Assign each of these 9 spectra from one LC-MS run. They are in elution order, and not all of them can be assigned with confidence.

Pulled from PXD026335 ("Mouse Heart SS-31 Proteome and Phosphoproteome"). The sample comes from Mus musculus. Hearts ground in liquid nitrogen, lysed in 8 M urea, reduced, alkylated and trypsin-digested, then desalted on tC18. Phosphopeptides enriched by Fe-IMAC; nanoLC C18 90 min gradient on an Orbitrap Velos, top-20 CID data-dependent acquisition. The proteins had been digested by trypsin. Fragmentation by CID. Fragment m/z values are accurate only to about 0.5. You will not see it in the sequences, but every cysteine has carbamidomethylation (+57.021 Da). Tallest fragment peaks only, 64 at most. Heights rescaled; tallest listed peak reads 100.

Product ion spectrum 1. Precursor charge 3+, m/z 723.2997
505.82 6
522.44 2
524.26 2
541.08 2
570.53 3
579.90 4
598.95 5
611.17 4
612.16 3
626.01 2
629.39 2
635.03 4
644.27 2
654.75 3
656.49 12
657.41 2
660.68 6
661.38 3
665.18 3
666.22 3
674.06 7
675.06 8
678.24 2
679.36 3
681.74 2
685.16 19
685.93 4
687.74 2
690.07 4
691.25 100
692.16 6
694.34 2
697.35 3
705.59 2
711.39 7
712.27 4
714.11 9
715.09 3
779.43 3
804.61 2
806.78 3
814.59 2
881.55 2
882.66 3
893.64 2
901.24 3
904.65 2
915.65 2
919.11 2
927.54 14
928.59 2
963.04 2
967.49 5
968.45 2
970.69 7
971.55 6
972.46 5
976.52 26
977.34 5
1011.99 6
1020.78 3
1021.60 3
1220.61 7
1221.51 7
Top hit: not identified

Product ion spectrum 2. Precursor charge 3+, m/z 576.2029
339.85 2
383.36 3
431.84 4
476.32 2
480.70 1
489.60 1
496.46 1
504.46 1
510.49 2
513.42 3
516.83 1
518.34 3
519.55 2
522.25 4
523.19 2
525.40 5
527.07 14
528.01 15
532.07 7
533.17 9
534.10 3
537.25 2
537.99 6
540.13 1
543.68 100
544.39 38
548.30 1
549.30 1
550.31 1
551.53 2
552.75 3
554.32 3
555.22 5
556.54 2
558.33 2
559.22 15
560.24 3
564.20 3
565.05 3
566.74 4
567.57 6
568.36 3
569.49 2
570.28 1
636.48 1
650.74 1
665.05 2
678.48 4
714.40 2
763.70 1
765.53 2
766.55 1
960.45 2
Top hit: not identified

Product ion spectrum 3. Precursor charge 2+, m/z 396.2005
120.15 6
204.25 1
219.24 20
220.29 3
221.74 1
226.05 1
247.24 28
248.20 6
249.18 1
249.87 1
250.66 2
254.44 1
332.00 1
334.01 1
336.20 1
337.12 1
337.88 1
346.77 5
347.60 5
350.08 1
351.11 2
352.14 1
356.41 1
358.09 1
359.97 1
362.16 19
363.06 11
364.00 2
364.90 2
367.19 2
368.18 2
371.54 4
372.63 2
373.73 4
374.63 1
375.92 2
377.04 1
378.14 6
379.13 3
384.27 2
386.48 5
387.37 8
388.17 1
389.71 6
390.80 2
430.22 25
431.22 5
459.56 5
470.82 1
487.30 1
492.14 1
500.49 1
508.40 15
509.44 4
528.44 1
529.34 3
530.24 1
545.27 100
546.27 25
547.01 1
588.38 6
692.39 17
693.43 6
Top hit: VFDPEGK - 0.70
Peak identities:
* 120.15 = Imm-F
* 219.24 = a2
* 247.24 = b2
* 346.77 = y6²⁺
* 362.16 = b3
* 387.37 = prec-H2O²⁺
* 430.22 = y4
* 431.22 = y4 isotope
* 545.27 = y5
* 546.27 = y5 isotope
* 588.38 = b5
* 692.39 = y6
* 693.43 = y6 isotope

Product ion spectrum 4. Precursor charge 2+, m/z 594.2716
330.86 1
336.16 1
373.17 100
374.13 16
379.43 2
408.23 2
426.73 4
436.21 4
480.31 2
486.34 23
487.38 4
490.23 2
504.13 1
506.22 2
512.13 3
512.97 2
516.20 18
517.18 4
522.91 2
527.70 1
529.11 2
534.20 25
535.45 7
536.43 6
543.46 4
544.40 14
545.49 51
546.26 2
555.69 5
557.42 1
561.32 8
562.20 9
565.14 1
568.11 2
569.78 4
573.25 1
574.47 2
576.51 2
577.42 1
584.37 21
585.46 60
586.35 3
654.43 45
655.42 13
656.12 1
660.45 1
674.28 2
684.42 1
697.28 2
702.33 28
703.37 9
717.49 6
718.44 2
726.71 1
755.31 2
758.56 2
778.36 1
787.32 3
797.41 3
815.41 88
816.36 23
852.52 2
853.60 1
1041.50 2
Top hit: [-17.0265]-QGS[+79.9663]PTPALPEK - 0.98
Mass error: +1.3 ppm
Source protein: Tensin-1 (Tns1, E9Q0S6)
Protein positions: 1533-1543
Order taken from the database: Q1-S3, P4-T5, P6-A7, P9-E10
Peak identities:
* 373.17 = y3
* 374.13 = y3 isotope
* 426.73 = y8²⁺
* 436.21 = b5-H3PO4
* 486.34 = y4
* 487.38 = y4 isotope
* 516.20 = b5-H2O
* 534.20 = b5
* 545.49 = prec-H3PO4²⁺
* 585.46 = prec-H2O²⁺
* 654.43 = y6
* 655.42 = y6 isotope
* 702.33 = b7
* 703.37 = b7 isotope
* 717.49 = b8-H3PO4
* 718.44 = b8-H3PO4 isotope
* 787.32 = a8
* 797.41 = b8-H2O
* 815.41 = b8
* 816.36 = b8 isotope
* 1041.50 = b10

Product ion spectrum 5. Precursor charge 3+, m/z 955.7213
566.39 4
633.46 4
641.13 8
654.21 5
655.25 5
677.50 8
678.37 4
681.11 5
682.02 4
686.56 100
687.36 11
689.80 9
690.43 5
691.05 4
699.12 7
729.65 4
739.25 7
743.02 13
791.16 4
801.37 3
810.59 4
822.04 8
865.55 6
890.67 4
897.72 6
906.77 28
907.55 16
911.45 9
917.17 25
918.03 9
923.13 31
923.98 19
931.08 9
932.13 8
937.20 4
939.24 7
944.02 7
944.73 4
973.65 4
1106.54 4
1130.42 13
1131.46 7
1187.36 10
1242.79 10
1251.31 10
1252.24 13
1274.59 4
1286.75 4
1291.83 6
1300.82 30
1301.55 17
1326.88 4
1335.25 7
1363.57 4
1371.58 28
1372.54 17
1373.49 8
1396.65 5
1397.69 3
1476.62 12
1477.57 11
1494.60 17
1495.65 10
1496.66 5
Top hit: SRTLS[+79.9663]QS[+79.9663]SESGTLPSGPPGHTM[+15.9949]EVSC - 0.20; SRTLS[+79.9663]QSS[+79.9663]ESGTLPSGPPGHTM[+15.9949]EVSC - 0.15; S[+79.9663]RTLSQS[+79.9663]SESGTLPSGPPGHTM[+15.9949]EVSC - 0.10; S[+79.9663]RTLSQSS[+79.9663]ESGTLPSGPPGHTM[+15.9949]EVSC - 0.05
Peak identities under the best match:
* 641.13 = y5
* 655.25 = b6-H3PO4
* 686.56 = y13²⁺
* 699.12 = b13-H3PO4²⁺
* 743.02 = y14²⁺
* 791.16 = b15-H3PO4²⁺
* 822.04 = y16²⁺
* 865.55 = y17²⁺
* 917.17 = b17²⁺
* 923.13 = prec-H3PO4³⁺
* 973.65 = y19²⁺
* 1130.42 = y10
* 1131.46 = y10 isotope
* 1187.36 = y11
* 1251.31 = b23²⁺
* 1274.59 = y12
* 1300.82 = b24²⁺
* 1363.57 = b12-H2O
* 1371.58 = y13
* 1372.54 = y13 isotope
* 1396.65 = b13-H3PO4
* 1397.69 = b13-H3PO4 isotope
* 1476.62 = b13-H2O
* 1477.57 = b13-H2O isotope
* 1494.60 = b13
* 1495.65 = b13 isotope

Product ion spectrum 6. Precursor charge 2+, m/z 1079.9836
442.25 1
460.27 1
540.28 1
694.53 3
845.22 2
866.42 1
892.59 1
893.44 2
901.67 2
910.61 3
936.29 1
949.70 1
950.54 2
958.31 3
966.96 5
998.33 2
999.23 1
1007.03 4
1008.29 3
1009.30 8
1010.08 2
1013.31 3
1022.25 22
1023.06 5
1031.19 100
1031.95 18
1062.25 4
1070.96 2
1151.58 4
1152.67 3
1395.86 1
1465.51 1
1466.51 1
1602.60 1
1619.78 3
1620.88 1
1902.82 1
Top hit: RTS[+79.9663]DSHEDAGTLDFSSLLK - 0.55; RT[+79.9663]SDSHEDAGTLDFSSLLK - 0.40
Source protein: Myosin-binding protein C, cardiac-type (Mybpc3, Q3UIK0)
Protein positions: 288-306
Peak identities under the best match:
* 442.25 = b4-H3PO4
* 460.27 = y4
* 694.53 = y6
* 893.44 = b7
* 910.61 = b8-H3PO4
* 950.54 = b17²⁺
* 958.31 = b18-H3PO4²⁺
* 1007.03 = b18²⁺
* 1008.29 = b8
* 1031.19 = prec-H3PO4²⁺
* 1062.25 = b9-NH3
* 1070.96 = prec-H2O²⁺
* 1151.58 = y11
* 1152.67 = y11 isotope
* 1619.78 = y15
* 1620.88 = y15 isotope

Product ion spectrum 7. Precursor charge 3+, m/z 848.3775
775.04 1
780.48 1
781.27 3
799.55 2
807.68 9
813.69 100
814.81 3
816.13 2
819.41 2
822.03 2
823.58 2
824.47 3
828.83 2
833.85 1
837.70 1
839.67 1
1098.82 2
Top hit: unidentified

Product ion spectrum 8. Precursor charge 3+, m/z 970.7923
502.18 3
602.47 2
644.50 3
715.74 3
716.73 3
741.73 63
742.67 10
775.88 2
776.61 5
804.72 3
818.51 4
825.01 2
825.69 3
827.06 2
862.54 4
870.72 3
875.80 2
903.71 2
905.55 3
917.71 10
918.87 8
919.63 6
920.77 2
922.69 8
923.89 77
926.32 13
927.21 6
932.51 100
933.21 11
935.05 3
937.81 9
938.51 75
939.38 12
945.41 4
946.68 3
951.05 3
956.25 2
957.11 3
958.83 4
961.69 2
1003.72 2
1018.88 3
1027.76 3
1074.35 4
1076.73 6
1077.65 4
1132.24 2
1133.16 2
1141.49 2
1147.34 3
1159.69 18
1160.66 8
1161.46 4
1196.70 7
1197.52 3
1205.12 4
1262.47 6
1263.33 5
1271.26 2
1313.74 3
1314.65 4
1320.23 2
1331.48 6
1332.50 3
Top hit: unassigned

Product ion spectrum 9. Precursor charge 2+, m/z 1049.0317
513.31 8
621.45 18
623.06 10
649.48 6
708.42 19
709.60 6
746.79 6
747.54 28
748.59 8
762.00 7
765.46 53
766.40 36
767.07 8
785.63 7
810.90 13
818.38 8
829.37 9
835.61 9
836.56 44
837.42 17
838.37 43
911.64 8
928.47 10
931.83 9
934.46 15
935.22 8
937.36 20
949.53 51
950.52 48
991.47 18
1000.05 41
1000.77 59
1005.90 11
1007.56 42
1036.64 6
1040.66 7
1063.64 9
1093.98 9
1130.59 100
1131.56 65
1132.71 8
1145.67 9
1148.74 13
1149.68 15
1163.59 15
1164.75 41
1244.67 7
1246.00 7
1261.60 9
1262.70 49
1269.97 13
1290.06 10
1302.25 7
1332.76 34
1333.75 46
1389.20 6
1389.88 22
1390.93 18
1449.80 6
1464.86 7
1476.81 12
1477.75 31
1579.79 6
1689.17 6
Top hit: [-17.0265]-QIPTPEDAVTILAGSPLS[+79.9663]PK - 0.90; [-17.0265]-QIPTPEDAVTILAGS[+79.9663]PLSPK - 0.10
Mass error: +2.2 ppm
Source protein: Nascent polypeptide-associated complex subunit alpha, muscle-specific form (Naca, P70670)
Protein positions: 1160-1179
Order taken from the database: Q1-I2, P3-T4, P5-E6, T10-I11, P16-K20
Peak identities under the best match:
* 621.45 = y5
* 623.06 = y12-H2O²⁺
* 649.48 = b6
* 708.42 = y6
* 709.60 = y6 isotope
* 765.46 = y7
* 818.38 = b8-NH3
* 835.61 = b8
* 836.56 = y8
* 837.42 = y8 isotope
* 838.37 = y16²⁺
* 934.46 = b9
* 937.36 = y18²⁺
* 949.53 = y9
* 1000.05 = prec-H3PO4²⁺
* 1130.59 = b11-H2O
* 1131.56 = b11-H2O isotope
* 1145.67 = y11-H2O
* 1148.74 = b11
* 1163.59 = y11
* 1164.75 = y12-H3PO4
* 1261.60 = b12
* 1262.70 = y12
* 1332.76 = b13
* 1333.75 = y13
* 1389.88 = b14
* 1390.93 = b14 isotope
* 1476.81 = b15